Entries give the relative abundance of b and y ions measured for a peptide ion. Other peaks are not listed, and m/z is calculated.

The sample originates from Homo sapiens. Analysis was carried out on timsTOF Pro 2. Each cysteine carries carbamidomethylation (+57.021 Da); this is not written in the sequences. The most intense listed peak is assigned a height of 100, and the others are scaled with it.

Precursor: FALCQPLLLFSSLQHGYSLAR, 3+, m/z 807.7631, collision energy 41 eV
* (332.197,83) "b3"
* (492.228,5) "b4"
* (566.299,24) "y10²⁺"
* (609.336,63) "y5"
* (620.286,18) "b5"
* (666.357,50) "y6"
* (683.349,26) "y12²⁺"
* (717.339,21) "b6"
* (739.891,85) "y13²⁺"
* (796.433,71) "y14²⁺"
* (803.416,100) "y7"
* (830.423,37) "b7"
* (852.975,59) "y15²⁺"
* (901.502,28) "y16²⁺"
* (931.474,67) "y8"
* (943.507,45) "b8"
* (1044.558,32) "y9"
* (1045.546,49) "y18²⁺"
* (1131.591,70) "y10"
* (1137.607,59) "y20²⁺"
* (1218.623,34) "y11"
* (1365.691,53) "y12"
* (1478.775,20) "y13"

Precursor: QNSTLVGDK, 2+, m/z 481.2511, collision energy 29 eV
* (319.161,97) "y3"
* (418.230,72) "y4"
* (531.314,100) "y5"
* (719.393,79) "y7"
* (815.389,53) "b8"
* (833.436,51) "y8"

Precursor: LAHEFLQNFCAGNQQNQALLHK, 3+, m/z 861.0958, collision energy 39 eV
* (322.187,80) "b3"
* (397.256,42) "y3"
* (451.230,55) "b4"
* (477.246,45) "b8²⁺"
* (540.301,100) "y9²⁺"
* (550.780,70) "b9²⁺"
* (581.377,46) "y5"
* (598.298,46) "b5"
* (625.834,65) "y11²⁺"
* (630.795,58) "b10²⁺"
* (661.352,67) "y12²⁺"
* (666.314,32) "b11²⁺"
* (709.436,67) "y6"
* (711.382,42) "b6"
* (741.368,80) "y13²⁺"
* (751.846,58) "b13²⁺"
* (815.875,86) "b14²⁺"
* (823.478,40) "y7"
* (839.441,31) "b7"
* (935.953,78) "y16²⁺"
* (951.537,38) "y8"
* (953.484,37) "b8"
* (992.495,62) "y17²⁺"
* (1066.029,43) "y18²⁺"
* (1100.552,49) "b9"
* (1130.550,70) "y19²⁺"
* (1218.087,64) "b21²⁺"
* (1250.660,62) "y11"
* (1321.697,38) "y12"
* (1331.620,58) "b11"

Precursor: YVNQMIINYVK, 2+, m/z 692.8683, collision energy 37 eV
* (409.245,76) "y3"
* (523.287,74) "y4"
* (636.372,42) "y5"
* (749.456,74) "y6"
* (880.496,100) "y7"
* (976.492,83) "b8"
* (1008.555,52) "y8"

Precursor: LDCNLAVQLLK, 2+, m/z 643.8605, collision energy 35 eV
* (501.340,76) "y4"
* (503.192,78) "b4"
* (600.408,88) "y5"
* (616.276,100) "b5"
* (671.445,75) "y6"
* (687.313,22) "b6"
* (784.529,96) "y7"
* (898.572,40) "y8"
* (914.440,48) "b8"
* (1058.603,63) "y9"

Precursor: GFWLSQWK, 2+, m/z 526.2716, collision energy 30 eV
* (333.192,39) "y2"
* (391.176,43) "b3"
* (461.251,69) "y3"
* (548.283,91) "y4"
* (591.293,57) "b5"
* (661.367,100) "y5"
* (847.446,19) "y6"

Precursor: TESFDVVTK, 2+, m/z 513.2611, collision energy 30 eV
* (248.160,100) "y2"
* (446.297,74) "y4"
* (561.324,83) "y5"
* (708.393,59) "y6"
* (795.425,13) "y7"

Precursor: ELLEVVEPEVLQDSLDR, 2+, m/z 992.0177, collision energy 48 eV
* (485.261,52) "b4"
* (584.329,100) "b5"
* (683.397,67) "b6"
* (812.440,12) "b7"
* (846.432,53) "y7"
* (1171.595,73) "y10"

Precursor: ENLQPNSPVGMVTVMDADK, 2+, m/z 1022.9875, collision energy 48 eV
* (357.177,37) "b3"
* (485.235,32) "b4"
* (678.313,83) "y6"
* (696.331,100) "b6"
* (779.360,33) "y7"
* (783.363,45) "b7"
* (878.429,45) "y8"
* (1066.491,32) "y10"
* (1165.559,18) "y11"
* (1262.612,56) "y12"
* (1560.740,30) "y15"

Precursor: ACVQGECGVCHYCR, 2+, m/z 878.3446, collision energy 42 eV
* (232.075,73) "b2"
* (331.143,40) "b3"
* (335.150,96) "y2"
* (459.202,90) "b4"
* (498.213,58) "y3"
* (516.224,100) "b5"
* (635.272,60) "y4"
* (645.266,87) "b6"
* (795.302,49) "y5"
* (805.297,82) "b7"
* (862.318,79) "b8"
* (894.371,39) "y6"
* (951.392,47) "y7"
* (961.387,48) "b9"
* (1111.423,65) "y8"
* (1240.466,76) "y9"
* (1297.487,98) "y10"
* (1425.546,34) "y11"

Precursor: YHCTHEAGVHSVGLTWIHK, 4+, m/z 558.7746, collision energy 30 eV
* (284.172,74) "y2"
* (301.130,38) "b2"
* (397.256,53) "y3"
* (427.748,16) "y7²⁺"
* (450.177,89) "b7²⁺"
* (461.160,38) "b3"
* (478.688,79) "b8²⁺"
* (528.222,100) "b9²⁺"
* (583.335,67) "y4"
* (589.327,67) "y10²⁺"
* (596.751,39) "b10²⁺"
* (640.267,35) "b11²⁺"
* (667.372,38) "y12²⁺"
* (684.383,53) "y5"
* (689.802,39) "b12²⁺"
* (699.267,19) "b5"
* (702.891,37) "y13²⁺"
* (718.312,76) "b13²⁺"
* (767.412,45) "y14²⁺"
* (797.467,37) "y6"
* (854.488,30) "y7"
* (899.346,27) "b7"
* (918.418,42) "b16²⁺"
* (953.557,28) "y8"
* (956.368,13) "b8"
* (1040.589,44) "y9"
* (1055.436,24) "b9"